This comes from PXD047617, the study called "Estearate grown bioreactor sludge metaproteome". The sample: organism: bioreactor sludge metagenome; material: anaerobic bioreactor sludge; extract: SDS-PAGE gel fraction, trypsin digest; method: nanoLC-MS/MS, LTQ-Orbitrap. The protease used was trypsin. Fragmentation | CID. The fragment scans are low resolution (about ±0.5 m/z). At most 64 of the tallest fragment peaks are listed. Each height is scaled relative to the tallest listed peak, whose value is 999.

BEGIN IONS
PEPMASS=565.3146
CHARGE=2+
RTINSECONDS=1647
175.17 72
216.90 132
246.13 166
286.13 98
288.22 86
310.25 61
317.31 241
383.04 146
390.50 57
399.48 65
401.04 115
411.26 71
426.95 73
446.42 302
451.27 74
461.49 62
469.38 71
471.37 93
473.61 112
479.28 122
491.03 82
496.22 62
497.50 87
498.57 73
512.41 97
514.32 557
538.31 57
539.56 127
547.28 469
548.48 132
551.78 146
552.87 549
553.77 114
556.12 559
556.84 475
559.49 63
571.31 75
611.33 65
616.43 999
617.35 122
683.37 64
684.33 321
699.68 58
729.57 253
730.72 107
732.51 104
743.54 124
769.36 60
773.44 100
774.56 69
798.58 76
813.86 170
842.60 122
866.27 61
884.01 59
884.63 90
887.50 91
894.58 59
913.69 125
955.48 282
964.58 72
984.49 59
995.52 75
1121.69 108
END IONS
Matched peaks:
- y6, 616.43
- precursor-H2O++, 556.12
- b5, 514.32
- b7, 684.33
- y4, 446.42
- b10, 955.48
- y7, 729.57
- y3, 317.31
- y2, 246.13
- y9, 913.69
- y6 iso1, 617.35
- y8, 842.60
- y7 iso1, 730.72
- b9, 884.63
- b3, 288.22
- b6, 571.31
- y1, 175.17
- y5, 559.49
- b5-H2O, 496.22
Best match: SEALIGLEAAR (0.99)
Modifications: none; Molecular formula: C48H84N14O17; Theoretical neutral mass: 1128.6139 Da; Mass error: +0.7 ppm; Cleavages seen: 9 of 10